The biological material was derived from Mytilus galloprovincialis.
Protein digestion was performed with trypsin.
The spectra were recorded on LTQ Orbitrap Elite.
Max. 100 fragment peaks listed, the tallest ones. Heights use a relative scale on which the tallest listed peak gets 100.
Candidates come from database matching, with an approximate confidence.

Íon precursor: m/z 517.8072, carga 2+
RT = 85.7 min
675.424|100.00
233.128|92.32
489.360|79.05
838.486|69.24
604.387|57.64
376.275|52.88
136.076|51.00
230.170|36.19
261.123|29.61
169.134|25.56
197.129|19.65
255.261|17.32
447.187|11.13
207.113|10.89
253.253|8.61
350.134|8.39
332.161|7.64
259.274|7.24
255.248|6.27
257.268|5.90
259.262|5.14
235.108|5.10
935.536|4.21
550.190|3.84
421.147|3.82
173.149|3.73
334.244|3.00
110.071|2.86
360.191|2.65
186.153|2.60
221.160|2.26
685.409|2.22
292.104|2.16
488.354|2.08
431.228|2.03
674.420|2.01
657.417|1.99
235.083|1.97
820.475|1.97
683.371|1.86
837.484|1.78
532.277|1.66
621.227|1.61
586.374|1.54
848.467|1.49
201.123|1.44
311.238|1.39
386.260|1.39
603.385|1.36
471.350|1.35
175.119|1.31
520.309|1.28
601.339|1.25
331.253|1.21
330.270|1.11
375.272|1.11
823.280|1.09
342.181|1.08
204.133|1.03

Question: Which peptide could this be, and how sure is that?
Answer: VPYADLK[TMT6plex]
How sure: firm

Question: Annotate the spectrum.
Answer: 136.076 = immonium Y, 169.134 = a2, 197.129 = b2, 207.113 = internal YA-CO, 230.170 = cleaved tag, 233.128 = internal PY-CO, 235.108 = internal YA, 261.123 = internal PY, 332.161 = internal PYA, 342.181 = b3-H2O, 350.134 = internal YAD, 360.191 = b3, 376.275 = y1, 431.228 = b4, 447.187 = internal PYAD, 471.350 = y2-H2O, 489.360 = y2, 586.374 = y3-H2O, 604.387 = y3, 657.417 = y4-H2O, 675.424 = y4, 820.475 = y5-H2O, 838.486 = y5, 935.536 = y6

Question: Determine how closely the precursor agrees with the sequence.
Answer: Referenced to the computed m/z of 517.8078, the error is -1.2 ppm.

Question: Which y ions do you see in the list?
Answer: y1, y2, y3, y4, y5 and y6.

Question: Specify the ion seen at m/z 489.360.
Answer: It is y2 at m/z 489.360: the last 2 residues (LK), charge 1+.